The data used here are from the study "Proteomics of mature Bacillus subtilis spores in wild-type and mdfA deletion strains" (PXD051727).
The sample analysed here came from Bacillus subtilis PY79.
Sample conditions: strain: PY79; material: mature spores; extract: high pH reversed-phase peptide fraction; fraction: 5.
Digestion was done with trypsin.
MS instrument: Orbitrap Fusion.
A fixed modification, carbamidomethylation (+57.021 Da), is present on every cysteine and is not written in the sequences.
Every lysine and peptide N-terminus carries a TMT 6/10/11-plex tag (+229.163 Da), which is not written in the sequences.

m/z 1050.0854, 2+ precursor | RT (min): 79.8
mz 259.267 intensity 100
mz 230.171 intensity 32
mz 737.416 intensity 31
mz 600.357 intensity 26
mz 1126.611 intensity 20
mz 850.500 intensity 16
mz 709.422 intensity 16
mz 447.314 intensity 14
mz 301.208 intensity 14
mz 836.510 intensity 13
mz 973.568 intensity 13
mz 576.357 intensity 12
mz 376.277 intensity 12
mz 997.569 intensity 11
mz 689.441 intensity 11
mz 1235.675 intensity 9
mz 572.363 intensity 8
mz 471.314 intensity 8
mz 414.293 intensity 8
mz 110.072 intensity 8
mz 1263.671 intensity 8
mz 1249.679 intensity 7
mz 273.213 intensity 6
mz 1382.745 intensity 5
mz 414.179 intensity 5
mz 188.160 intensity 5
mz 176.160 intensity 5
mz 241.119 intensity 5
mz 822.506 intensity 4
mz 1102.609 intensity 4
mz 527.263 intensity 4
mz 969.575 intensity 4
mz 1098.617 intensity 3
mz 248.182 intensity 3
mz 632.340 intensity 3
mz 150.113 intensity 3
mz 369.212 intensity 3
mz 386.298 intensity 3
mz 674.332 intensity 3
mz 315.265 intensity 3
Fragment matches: 110.072 imm(H) | 230.171 tag ion | 273.213 a1 | 301.208 b1 | 376.277 y1 | 386.298 a2 | 414.179 FEH internal | 414.293 b2 | 447.314 y2 | 471.314 b3 | 527.263 EHLF internal | 572.363 a4 | 576.357 y3 | 600.357 b4 | 632.340 b9(2+) | 689.441 y4 | 709.422 a5 | 737.416 b5 | 822.506 a6 | 836.510 y5 | 850.500 b6 | 969.575 a7 | 973.568 y6 | 997.569 b7 | 1098.617 a8 | 1102.609 y7 | 1126.611 b8 | 1235.675 a9 | 1249.679 y8 | 1263.671 b9
Sequences that fit:
1. ALGEHLFEHFIEAK (99%)
Mods: only the fixed ones
Calculated mass: 2098.1617 Da
Intensity explained: 71%
Bonds covered: 13 of 13
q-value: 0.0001
From protein: Glutamine synthetase (glnA, P12425)
Neutral mass: 2098.156 Da